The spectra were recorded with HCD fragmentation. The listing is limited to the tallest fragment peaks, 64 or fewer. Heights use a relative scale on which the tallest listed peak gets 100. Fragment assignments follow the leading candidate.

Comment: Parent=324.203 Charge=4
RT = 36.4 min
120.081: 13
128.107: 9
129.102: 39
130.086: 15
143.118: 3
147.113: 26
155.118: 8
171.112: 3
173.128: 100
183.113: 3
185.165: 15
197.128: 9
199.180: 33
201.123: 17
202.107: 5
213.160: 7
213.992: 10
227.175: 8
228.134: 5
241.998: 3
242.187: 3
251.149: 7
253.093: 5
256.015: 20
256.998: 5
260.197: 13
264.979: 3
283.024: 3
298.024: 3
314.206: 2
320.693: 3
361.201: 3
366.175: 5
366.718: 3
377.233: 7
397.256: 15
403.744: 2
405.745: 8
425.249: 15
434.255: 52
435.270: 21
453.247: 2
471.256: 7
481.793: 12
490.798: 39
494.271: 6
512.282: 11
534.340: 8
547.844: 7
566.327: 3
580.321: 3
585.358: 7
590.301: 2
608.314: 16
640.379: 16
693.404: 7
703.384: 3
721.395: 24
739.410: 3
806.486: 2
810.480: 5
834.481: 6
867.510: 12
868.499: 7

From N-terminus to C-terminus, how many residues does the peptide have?
Residues: 12.

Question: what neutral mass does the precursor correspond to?
(m/z − 1.00728) × 4 = 1292.783 Da.

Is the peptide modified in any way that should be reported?
No.

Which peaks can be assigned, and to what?
ion	m/z
y1	147.113
y2	260.197
y3	397.256
y4	512.282
y5	640.379
y5 2+	320.693
y6 2+	377.233
y7	810.480
y7 2+	405.745
y8	867.510
y8 2+	434.255
y9 2+	490.798
b2	201.123
b3	314.206
y1-H2O	129.102
y1-NH3	130.086
y2-H2O	242.187
y4-H2O	494.271
y8-H2O 2+	425.249
y9-H2O 2+	481.793
b2-H2O	183.113
a2	173.128
int LG-CO	143.118
int LG	171.112
int VL-CO	185.165
int LL-CO	199.180
int VL	213.160
int LL	227.175
int LGG	228.134
int HL	251.149
int DH	253.093
int DHL	366.175

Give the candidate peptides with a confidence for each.
TVLLGGLKDHLK (0.99)

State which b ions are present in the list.
b2 and b3.

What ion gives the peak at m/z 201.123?
The peak at m/z 201.123 is the ion b2, which here means the first 2 residues (TV), charge 1+.